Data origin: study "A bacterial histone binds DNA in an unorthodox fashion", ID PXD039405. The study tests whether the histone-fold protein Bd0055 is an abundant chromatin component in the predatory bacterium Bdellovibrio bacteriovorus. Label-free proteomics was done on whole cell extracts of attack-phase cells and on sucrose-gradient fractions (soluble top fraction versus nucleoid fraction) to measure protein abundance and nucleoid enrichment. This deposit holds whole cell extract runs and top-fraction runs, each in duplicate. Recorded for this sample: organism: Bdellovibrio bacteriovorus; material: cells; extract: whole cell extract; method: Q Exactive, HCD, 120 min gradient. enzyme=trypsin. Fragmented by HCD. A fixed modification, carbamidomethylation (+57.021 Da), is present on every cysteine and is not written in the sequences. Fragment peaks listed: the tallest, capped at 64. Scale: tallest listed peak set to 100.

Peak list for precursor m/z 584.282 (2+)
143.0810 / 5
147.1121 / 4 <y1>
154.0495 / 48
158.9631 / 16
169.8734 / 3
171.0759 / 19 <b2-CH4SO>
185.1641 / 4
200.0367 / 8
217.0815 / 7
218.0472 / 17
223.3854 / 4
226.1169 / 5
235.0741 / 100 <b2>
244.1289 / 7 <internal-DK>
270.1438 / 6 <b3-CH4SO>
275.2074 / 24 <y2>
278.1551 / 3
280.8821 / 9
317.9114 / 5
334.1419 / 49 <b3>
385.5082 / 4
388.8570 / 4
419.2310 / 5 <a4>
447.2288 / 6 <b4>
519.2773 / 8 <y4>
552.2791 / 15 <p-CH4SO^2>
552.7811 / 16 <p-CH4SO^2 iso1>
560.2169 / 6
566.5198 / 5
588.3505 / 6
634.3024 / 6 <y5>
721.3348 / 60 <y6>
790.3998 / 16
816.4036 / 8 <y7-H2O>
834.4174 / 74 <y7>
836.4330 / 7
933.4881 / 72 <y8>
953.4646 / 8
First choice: SM[Oxidation]VISDEDKK
Confidence: 0.99
Formula: C47H82N12O20S
Theoretical neutral mass: 1166.5489 Da
Share of listed intensity explained: 72%
Bond coverage: 7 of 9
Species: Bdellovibrio bacteriovorus
Observed mass: 1166.549 Da
Order taken from the database: S1-M2, E7-D8